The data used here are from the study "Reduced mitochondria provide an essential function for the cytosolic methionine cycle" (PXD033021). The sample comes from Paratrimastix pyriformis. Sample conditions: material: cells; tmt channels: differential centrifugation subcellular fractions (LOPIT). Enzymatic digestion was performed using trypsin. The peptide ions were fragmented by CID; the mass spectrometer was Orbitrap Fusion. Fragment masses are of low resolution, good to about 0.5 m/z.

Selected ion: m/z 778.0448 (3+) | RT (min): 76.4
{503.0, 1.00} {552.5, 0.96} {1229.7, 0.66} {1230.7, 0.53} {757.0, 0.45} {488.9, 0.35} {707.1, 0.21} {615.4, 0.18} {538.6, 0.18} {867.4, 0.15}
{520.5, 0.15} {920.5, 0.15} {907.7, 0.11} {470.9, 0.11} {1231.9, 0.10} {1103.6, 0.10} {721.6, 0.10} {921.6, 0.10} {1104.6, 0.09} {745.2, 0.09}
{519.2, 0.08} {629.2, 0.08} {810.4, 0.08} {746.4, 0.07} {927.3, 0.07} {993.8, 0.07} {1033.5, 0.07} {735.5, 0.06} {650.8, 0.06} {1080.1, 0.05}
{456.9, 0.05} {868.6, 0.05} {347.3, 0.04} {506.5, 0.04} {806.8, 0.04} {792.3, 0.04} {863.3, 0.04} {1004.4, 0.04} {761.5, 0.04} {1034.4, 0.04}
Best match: [+229.1629]-M[+15.9949]YAAQGHVPVLGAASDGDGDR
P(correct): 0.99
Next best: n/a
Mods: a TMT 6/10/11-plex tag on the N-terminus and oxidation on M1
Chemical formula: C95[13C]4H155N28[15N]O34S
Calculated mass: 2331.1116 Da
Precursor mass error: +0.4 ppm
Bond coverage: 11 of 20
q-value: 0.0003
Source protein: phosphoglucomutase (alpha-D-glucose-1,6-bisphosphate-dependent) (PAPYR_7324, A0ABQ8UIK5)
Residues whose order the peaks leave open: M1-Q5, P9-V10, S15-D16, G17-D18, G19-R21
Fragment matches: 503.0 (b_7^2); 552.5 (b_8^2); 1229.7 (y_13); 1230.7 (y_13 M+1); 707.1 (b_11^2); 615.4 (y_13^2); 867.4 (b_6); 920.5 (y_10); 907.7 (b_16^2); 1103.6 (b_8); 921.6 (y_10 M+1); 519.2 (y_5); 810.4 (b_5); 993.8 (b_18^2); 1033.5 (y_11); 735.5 (b_12^2); 868.6 (b_6 M+1); 347.3 (y_3); 806.8 (b_14^2); 792.3 (y_8); 863.3 (y_9); 1004.4 (b_7); 1034.4 (y_11 M+1)